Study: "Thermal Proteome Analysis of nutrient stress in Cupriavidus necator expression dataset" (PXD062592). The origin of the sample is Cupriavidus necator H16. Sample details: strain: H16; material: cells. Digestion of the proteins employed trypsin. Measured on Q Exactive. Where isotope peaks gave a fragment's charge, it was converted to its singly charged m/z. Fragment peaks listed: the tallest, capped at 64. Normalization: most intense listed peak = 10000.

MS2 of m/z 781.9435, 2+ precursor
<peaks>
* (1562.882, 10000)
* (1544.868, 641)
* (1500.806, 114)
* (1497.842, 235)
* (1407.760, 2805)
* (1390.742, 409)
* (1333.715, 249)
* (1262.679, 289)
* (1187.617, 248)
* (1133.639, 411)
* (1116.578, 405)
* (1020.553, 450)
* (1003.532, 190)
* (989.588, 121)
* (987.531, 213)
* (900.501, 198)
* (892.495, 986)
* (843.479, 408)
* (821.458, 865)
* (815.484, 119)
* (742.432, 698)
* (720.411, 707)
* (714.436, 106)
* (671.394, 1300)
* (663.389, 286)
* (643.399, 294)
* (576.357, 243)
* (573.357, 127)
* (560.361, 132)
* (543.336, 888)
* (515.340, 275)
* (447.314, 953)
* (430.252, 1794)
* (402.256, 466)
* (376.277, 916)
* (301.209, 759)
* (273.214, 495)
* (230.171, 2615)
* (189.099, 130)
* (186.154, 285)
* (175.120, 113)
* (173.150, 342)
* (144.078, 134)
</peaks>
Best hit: (tmt)-AELQATGSEAK(tmt) 99%
Chemical formula: C61[13C]8H117N15[15N]2O23
Calculated mass: 1561.8717 Da
Precursor error: +0.5 ppm
Intensity explained: 83%
Bond coverage: 10 of 10
Taxon: Cupriavidus necator
Residues the ladder does not order: none
Peak assignments:
* 230.171 = whole tag
* 273.214 = a1
* 301.209 = b1
* 376.277 = y1
* 402.256 = a2
* 430.252 = b2
* 447.314 = y2
* 515.340 = a3
* 543.336 = b3
* 576.357 = y3
* 643.399 = a4
* 663.389 = y4
* 671.394 = b4
* 714.436 = a5
* 720.411 = y5
* 742.432 = b5
* 815.484 = a6
* 821.458 = y6
* 843.479 = b6
* 892.495 = y7
* 900.501 = b7
* 987.531 = b8
* 1003.532 = y8-NH3
* 1020.553 = y8
* 1116.578 = b9
* 1133.639 = y9
* 1187.617 = b10
* 1262.679 = y10
* 1562.882 = p